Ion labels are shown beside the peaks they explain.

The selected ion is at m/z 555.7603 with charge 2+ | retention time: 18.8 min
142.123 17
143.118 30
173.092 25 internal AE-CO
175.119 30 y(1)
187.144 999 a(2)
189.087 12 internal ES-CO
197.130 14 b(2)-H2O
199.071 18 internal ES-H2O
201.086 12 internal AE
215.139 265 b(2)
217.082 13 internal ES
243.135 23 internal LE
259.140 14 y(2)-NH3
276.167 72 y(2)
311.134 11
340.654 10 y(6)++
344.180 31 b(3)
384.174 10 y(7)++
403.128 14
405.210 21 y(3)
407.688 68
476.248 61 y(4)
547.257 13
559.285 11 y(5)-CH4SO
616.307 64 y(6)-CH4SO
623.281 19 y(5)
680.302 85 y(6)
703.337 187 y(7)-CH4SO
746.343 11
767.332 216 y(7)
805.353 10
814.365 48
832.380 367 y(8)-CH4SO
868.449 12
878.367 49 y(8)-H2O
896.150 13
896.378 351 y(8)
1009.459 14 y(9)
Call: TLESGM(ox)AETR (0.99)
Elemental formula: C43H75N13O19S
Calculated monoisotopic mass: 1109.5023 Da
Intensity explained: 92%
Backbone bonds with an ion: 9 of 9
Taxon: Homo sapiens
Order not fixed by the main ion series: none

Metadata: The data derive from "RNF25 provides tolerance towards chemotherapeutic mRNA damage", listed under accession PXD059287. The biological source of the sample is Homo sapiens. The sample: strain: HAP1; material: cells; dose: 5 µM; time: 4 hours; extract: diGly (ubiquitin remnant) peptide enrichment. The proteins were cleaved with trypsin. Measured on Q Exactive Plus (HCD).